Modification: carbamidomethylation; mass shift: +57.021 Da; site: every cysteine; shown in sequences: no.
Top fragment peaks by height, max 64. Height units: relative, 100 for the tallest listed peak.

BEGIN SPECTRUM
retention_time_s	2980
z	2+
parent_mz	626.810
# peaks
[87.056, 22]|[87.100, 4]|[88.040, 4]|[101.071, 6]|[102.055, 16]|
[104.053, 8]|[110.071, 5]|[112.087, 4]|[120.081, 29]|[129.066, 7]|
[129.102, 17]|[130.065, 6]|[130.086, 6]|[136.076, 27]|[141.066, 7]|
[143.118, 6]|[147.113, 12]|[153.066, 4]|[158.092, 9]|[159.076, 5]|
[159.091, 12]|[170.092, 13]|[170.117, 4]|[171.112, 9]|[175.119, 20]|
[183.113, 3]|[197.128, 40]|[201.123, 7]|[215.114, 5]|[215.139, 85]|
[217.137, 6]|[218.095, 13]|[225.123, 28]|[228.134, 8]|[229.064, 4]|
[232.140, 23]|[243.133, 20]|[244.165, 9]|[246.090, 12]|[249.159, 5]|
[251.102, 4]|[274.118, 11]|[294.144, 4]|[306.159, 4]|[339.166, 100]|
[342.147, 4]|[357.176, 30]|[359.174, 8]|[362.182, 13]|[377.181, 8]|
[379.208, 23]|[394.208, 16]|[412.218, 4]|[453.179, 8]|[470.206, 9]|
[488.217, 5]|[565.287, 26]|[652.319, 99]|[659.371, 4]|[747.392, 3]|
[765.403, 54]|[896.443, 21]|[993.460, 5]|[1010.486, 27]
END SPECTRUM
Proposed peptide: ELNMLSWFGR - 0.99
PTMs: none; Chemical formula: C57H85N15O15S; Calculated monoisotopic mass: 1251.6070 Da; Explained intensity: 74%; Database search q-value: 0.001; Neutral mass: 1251.605 Da; Order not fixed by the main ion series: E1-L2
Explained peaks:
ion	m/z
y1	175.119
y2	232.140
y3	379.208
y4	565.287
y5	652.319
y6	765.403
y7	896.443
y8	1010.486
b2	243.133
b3	357.176
b4	488.217
y1-NH3	158.092
y2-NH3	215.114
y3-NH3	362.182
y6-H2O	747.392
y8-NH3	993.460
b2-H2O	225.123
b3-H2O	339.166
b4-H2O	470.206
a1	102.055
a2	215.139
int(LS-H2O)	183.113
int(LS)	201.123
int(NM-CO)	218.095
int(LN)	228.134
int(NM)	246.090
int(SW)	274.118
int(LNM)	359.174
immonium N	87.056
immonium M	104.053
immonium R-NH3	112.087
immonium F	120.081
immonium W	159.091

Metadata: The sample was digested using trypsin. Mass spectrometer: Q Exactive. Fragmentation method: HCD.